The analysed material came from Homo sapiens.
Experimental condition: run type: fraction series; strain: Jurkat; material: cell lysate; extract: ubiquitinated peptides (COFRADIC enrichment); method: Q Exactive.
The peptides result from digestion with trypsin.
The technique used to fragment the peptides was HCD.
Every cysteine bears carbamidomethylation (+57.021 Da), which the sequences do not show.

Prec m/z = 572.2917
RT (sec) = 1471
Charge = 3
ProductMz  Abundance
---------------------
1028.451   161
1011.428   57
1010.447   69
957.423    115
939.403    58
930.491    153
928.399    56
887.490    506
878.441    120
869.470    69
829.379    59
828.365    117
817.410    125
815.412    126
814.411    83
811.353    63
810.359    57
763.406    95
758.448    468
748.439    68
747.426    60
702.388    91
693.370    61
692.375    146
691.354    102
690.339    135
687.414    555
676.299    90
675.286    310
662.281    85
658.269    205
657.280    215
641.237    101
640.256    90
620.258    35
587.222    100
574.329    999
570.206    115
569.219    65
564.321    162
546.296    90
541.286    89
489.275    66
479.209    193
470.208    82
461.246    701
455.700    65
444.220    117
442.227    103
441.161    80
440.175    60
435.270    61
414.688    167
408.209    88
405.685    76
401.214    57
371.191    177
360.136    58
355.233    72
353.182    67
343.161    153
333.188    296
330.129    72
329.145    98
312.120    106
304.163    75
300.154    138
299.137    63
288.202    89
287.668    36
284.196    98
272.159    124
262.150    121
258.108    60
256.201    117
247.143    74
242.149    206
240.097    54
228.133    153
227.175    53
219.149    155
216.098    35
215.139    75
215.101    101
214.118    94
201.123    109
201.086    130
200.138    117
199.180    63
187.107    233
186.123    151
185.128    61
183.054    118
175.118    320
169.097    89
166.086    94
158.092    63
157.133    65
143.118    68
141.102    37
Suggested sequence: QEAEEAK[Acetyl]EALLQASR, probability 0.99
Modified residues: acetylation on K7
Calculated monoisotopic mass: 1713.8533 Da
Mass error: -0.0 ppm
Share of listed intensity explained: 60%
From protein: Moesin (MSN, P26038)
Location: 394-408
Taxon: Homo sapiens
Order not fixed by the main ion series: Q1-E2
Peak assignments: 175.118 y1+ | 262.150 y2+ | 333.188 y3+ | 461.246 y4+ | 574.329 y5+ | 287.668 y5++ | 687.414 y6+ | 758.448 y7+ | 887.490 y8+ | 258.108 b2+ | 329.145 b3+ | 587.222 b5+ | 658.269 b6+ | 828.365 b7+ | 414.688 b7++ | 957.423 b8+ | 479.209 b8++ | 1028.451 b9+ | 158.092 y1-NH3+ | 444.220 y4-NH3+ | 240.097 b2-H2O+ | 312.120 b3-NH3+ | 440.175 b4-H2O+ | 441.161 b4-NH3+ | 569.219 b5-H2O+ | 570.206 b5-NH3+ | 640.256 b6-H2O+ | 641.237 b6-NH3+ | 810.359 b7-H2O+ | 811.353 b7-NH3+ | 405.685 b7-H2O++ | 939.403 b8-H2O+ | 470.208 b8-H2O++ | 1010.447 b9-H2O+ | 1011.428 b9-NH3+ | 157.133 internal AL-CO | 185.128 internal AL | 199.180 internal LL-CO | 201.086 internal EA | 227.175 internal LL | 242.149 internal AK[Acetyl] | 272.159 internal K[Acetyl]E-CO | 300.154 internal K[Acetyl]E | 330.129 internal EAE | 353.182 internal EAK[Acetyl]-H2O | 355.233 internal LLQ | 371.191 internal EAK[Acetyl] | 442.227 internal AK[Acetyl]EA | 143.118 imm. K(ac)